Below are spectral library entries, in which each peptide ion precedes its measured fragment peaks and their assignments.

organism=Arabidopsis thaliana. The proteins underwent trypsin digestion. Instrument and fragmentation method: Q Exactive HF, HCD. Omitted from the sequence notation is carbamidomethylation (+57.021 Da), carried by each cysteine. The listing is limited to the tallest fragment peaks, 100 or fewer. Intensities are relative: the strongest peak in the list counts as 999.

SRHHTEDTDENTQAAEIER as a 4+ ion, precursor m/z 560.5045
101.072 60 immonium Q
102.055 74 immonium E
110.072 75 immonium H
115.087 36
129.103 78
136.076 75
155.082 33
173.092 44 int. AE-CO
175.119 252 y1
201.088 37 int. AE
208.940 294
208.964 107
212.102 45
230.151 41
244.140 39 b2
264.163 33
272.133 37
302.081 231
304.159 137 y2
310.153 40 b5²⁺
315.710 35
376.444 39
381.196 58 b3
399.709 51 y7-H2O²⁺
417.248 388 y3
432.189 49 b7²⁺
463.194 52
469.199 178
469.858 48
473.711 49 b8-H2O²⁺
474.872 197
475.206 246
475.865 52
481.836 44
482.716 41 b8²⁺
482.830 53
499.849 61
506.547 45
512.214 56
518.258 170 b4
531.223 61 b9-H2O²⁺
540.229 480 b9²⁺
546.288 444 y4
590.754 48
595.747 53 b10-H2O²⁺
604.751 418 b10²⁺
617.327 704 y5
619.319 49
652.768 49 b11-H2O²⁺
653.264 63 b11-NH3²⁺
661.771 380 b11²⁺
688.364 999 y6
703.291 199 b12-H2O²⁺
712.295 61 b12²⁺
799.397 130 y7-NH3
816.421 213 y7
864.392 41
923.341 37
1047.661 36
1079.453 44 b9
1208.491 49 b10
2157.569 38
2190.370 35
2264.524 36
Conf.: almost certain

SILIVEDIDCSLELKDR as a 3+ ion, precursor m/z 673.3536
101.701 16
102.056 34 immonium E
110.072 18
115.087 19
120.081 98
124.523 14
128.107 24
129.102 33
136.076 67
144.196 16
147.113 38
173.111 21
173.115 20
173.129 999 a2
173.146 19
175.119 123 y1
177.561 14
183.150 25
185.165 121 int. IV-CO
186.734 15
199.180 379 int. IL-CO
201.124 791 b2
207.113 17
209.571 23
209.600 104
209.620 62
213.160 106 int. IV
215.139 23 int. LE-CO
222.740 15
227.175 246 int. IL
228.135 24
229.119 108 int. VE
235.108 20
241.237 16
243.135 28 int. LE
245.076 19 int. ED
269.185 22
282.182 18
290.146 106 y2
291.515 15
298.866 16
302.096 70
314.166 18
314.207 546 b3
321.675 15
326.245 33 int. LIV
344.145 187 int. VED
399.298 26 a4
418.242 77 y3
427.292 112 b4
429.236 26
457.229 76 int. IVED
473.190 24 int. EDID
526.276 19
531.325 101 y4
568.279 31 y9²⁺
570.314 27
572.261 19
624.816 105 y10²⁺
625.330 27
630.295 68
660.370 96 y5
682.331 152 y11²⁺
685.327 19
737.846 79 y12-H2O²⁺
742.395 20
743.398 28
746.852 353 y12²⁺
773.459 20 y6
787.379 21 y13-H2O²⁺
796.385 699 y13²⁺
841.441 26
852.927 257 y14²⁺
860.495 112
909.467 235 y15²⁺
1020.517 156 y8
1135.536 241 y9
1248.633 33 y10
1363.655 135 y11
1492.693 27 y12
1493.740 21
Conf.: almost certain

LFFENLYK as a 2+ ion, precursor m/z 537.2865
103.055 12
108.257 12
110.071 25
120.081 999 immonium F
120.091 26
129.103 88 y1-H2O
130.086 69 y1-NH3
136.075 60 immonium Y
136.932 14
143.177 11
147.113 107 y1
175.085 12
175.119 19
183.112 15
200.138 19 int. NL-CO
216.100 11
228.133 26 int. NL
233.165 989 a2
233.186 16
235.109 16
244.092 14 int. EN
249.123 15 int. FE-CO
260.196 55
261.159 243 b2
265.223 12
266.798 13
267.149 60 int. FF-CO
269.107 22
277.119 82 int. FE
292.166 17 y2-H2O
295.145 20 int. FF
302.076 79
302.117 29
310.176 173 y2
357.175 26 int. ENL
359.237 15
391.159 215 int. FEN
423.259 58 y3
458.812 16
476.251 81
504.247 124 int. FENL
520.273 16 y4-NH3
622.295 15
639.318 25
648.332 20 y5-H2O
650.277 19
651.312 22 b5
666.345 186 y5
667.318 51
714.401 21
795.409 20 y6-H2O
796.385 14 y6-NH3
800.631 13
813.238 28
813.414 943 y6
813.549 17
960.486 268 y7
Conf.: almost certain

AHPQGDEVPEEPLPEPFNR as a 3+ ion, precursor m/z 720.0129
102.055 97 immonium E
110.072 61 immonium H
120.081 147 immonium F
129.102 204
130.086 62
136.076 119
147.113 103
169.097 23
171.113 38
175.118 105 y1
179.048 31
183.112 27
183.149 244
199.072 36
199.108 161
199.180 21
200.141 24
201.123 33
209.104 25 b2
211.109 23
211.144 150
212.103 23
215.139 37
216.098 158
217.082 33
226.082 94
227.102 447
228.134 64
229.118 57
232.111 82
242.186 35
243.134 37
244.093 351
245.077 88
260.106 28
267.146 65 y4²⁺
276.165 29
286.104 37
288.203 22
301.969 131
318.182 37
328.149 33
342.114 34
345.141 29
356.146 497 int. PEE
357.180 120
359.207 29
366.179 24
374.118 64
380.192 290 y6²⁺
398.167 31 int. PQGD
405.206 34
406.196 35
421.243 22
437.238 27 int. EPLP
453.198 124 int. PEEP
485.260 35 y8²⁺
486.220 104
504.278 59
527.212 35 int. PQGDE
533.285 297 y4
566.275 29
599.285 23
606.259 25 b6
625.323 29
626.280 137 int. PQGDEV
630.381 26
633.326 129
653.825 21 y11-H2O²⁺
662.319 24 y5
662.829 67 y11²⁺
682.304 65
735.306 109 b7
746.404 80
759.380 999 y6
776.340 33
806.375 68 a8
818.416 24
834.375 748 b8
837.445 24
842.336 196
893.461 86
905.382 34
955.423 178
960.437 22
966.422 65
967.407 29
969.515 462 y8
976.416 65
981.416 33
1008.492 144
1060.469 88 b10
1084.464 340
1098.559 36 y9
1123.494 29
1136.546 26
1189.513 220 b11
1197.546 224
1324.645 30 y11
1700.293 22
Conf.: almost certain